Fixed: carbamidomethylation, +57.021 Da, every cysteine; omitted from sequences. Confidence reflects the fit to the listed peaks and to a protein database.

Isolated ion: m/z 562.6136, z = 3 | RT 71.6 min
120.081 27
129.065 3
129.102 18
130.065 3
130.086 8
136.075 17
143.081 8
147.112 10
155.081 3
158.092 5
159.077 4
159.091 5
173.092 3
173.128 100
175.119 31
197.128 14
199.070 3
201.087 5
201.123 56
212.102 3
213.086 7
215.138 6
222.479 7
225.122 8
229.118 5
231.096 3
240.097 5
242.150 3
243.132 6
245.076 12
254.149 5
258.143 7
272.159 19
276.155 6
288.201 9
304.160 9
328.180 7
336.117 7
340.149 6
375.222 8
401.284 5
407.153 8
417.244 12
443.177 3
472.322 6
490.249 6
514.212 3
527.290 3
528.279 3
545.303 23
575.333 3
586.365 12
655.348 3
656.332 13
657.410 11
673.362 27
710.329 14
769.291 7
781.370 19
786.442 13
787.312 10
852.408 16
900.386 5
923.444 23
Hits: {"APDTEGSELLQQLER": "99%"}
Modified residues: none; Elemental formula: C70H116N20O28; Calculated mass: 1684.8268 Da; Precursor mass error: -4.6 ppm; Matched intensity: 25%; Bond coverage: 8 of 14; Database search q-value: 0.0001; From protein: Cytosolic iron-sulfur assembly component 3 (Ciao3, Q7TMW6); Measured neutral mass: 1684.819 Da; Order not fixed by the main ion series: A1-E5, G6-E8
Matched peaks: 158.09 [y1-NH3]; 175.12 [y1]; 304.16 [y2]; 328.18 [y5-H2O 2+]; 417.24 [y3]; 443.18 [int. PDTE]; 514.21 [b5]; 527.29 [y4-H2O]; 528.28 [y4-NH3]; 545.30 [y4]; 655.35 [y5-H2O]; 656.33 [y5-NH3]; 673.36 [y5]; 769.29 [b8-H2O]; 786.44 [y6]; 787.31 [b8]; 900.39 [b9]

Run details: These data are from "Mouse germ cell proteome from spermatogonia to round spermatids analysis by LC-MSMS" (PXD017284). Material from Mus musculus was analysed. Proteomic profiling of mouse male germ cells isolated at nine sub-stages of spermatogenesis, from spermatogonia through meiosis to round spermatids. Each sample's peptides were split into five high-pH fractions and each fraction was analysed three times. Sample conditions: material: male germ cells; fraction: fraction 1. Digestion was done with trypsin. Instrument: Q Exactive HF, HCD.